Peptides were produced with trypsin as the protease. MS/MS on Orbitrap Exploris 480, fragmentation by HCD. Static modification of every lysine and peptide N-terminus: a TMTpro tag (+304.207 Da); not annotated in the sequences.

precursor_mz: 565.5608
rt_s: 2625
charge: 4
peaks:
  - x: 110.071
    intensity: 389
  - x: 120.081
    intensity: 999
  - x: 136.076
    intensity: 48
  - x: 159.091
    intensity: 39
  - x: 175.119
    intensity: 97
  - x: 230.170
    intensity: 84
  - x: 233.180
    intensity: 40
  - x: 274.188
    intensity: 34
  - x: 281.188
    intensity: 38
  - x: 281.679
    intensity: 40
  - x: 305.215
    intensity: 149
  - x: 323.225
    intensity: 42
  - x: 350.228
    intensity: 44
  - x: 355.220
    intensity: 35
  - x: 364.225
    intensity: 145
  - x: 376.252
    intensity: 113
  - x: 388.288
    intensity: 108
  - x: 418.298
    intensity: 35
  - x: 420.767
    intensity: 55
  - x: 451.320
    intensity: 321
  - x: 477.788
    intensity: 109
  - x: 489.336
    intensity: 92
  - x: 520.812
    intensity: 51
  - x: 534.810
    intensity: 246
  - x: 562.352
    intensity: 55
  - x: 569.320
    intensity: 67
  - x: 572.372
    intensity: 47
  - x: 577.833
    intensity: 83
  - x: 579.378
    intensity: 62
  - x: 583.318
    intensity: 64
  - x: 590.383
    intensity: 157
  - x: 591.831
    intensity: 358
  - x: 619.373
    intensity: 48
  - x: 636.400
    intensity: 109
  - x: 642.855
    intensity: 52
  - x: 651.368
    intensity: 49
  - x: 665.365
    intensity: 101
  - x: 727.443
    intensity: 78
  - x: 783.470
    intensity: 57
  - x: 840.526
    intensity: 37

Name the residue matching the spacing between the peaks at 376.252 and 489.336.
The residue matching the gap of 113.084 is leucine or isoleucine (L/I), residue mass 113.084.

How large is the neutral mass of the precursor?
2258.214 Da, from (m/z − 1.00728) × 4.

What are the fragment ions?
451.320 → y(1) +K
579.378 → y(2) +Q
636.400 → y(3) +G
783.470 → y(4) +F
376.252 → b(1) +A
489.336 → b(2) +I
590.383 → b(3) +T
727.443 → b(4) +H
364.225 → b(4)²⁺
840.526 → b(5) +L
420.767 → b(5)²⁺
477.788 → b(6)²⁺ +N
534.810 → b(7)²⁺ +N
591.831 → b(8)²⁺ +N
665.365 → b(9)²⁺ +F
562.352 → y(2)-NH3
281.679 → y(2)-NH3²⁺
619.373 → y(3)-NH3
572.372 → b(3)-H2O
355.220 → b(4)-H2O²⁺
583.318 → b(8)-NH3²⁺
110.071 → imm H
120.081 → imm F
305.215 → whole tag

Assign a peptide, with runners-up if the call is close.
AITHLNNNFM(+15.99)FGQK (firm, 99%)